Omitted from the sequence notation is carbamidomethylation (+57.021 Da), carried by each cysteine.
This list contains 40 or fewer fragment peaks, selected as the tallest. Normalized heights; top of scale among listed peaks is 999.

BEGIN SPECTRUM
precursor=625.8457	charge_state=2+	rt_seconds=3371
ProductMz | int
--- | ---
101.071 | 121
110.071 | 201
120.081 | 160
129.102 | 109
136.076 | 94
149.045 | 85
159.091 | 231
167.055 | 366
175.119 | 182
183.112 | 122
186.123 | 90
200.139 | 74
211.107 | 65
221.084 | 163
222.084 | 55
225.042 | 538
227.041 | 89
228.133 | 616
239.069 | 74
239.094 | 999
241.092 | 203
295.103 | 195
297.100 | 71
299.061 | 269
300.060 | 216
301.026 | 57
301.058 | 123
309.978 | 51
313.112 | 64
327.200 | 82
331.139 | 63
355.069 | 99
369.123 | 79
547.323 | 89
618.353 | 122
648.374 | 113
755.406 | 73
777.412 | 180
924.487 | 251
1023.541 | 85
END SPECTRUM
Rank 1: LNVFETFRPK (probable)
Molecular formula: C59H91N15O15; Calculated mass: 1249.6819 Da; Precursor error: -4.0 ppm; Intensity explained: 26%; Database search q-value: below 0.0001; Organism: Nitrospira moscoviensis; Order not fixed by the main ion series: L1-N2, F7-K10
Assignments:
ion	m/z
immonium F	120.08
y1-H2O	129.10
a2	200.14
b2-NH3	211.11
b2	228.13
b3	327.20
y4	547.32
y5	648.37
y6	777.41
y7	924.49
y8	1023.54

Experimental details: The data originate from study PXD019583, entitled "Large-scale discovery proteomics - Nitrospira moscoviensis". Organism(s): Nitrospira moscoviensis. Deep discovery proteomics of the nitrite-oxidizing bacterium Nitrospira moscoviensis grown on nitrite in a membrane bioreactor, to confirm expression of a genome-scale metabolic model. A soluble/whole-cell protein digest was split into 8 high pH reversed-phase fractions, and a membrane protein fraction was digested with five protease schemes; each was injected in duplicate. Sample conditions: run type: fraction series; strain: M-1; genome: NZ_CP011801.1; material: cells; medium: NOB mineral salts medium with nitrite; setting: membrane bioreactor, steady state; extract: soluble protein fraction, high pH reversed-phase fractionated; fraction: high pH fraction 8. The digest was prepared with trypsin. Instrument: Q Exactive.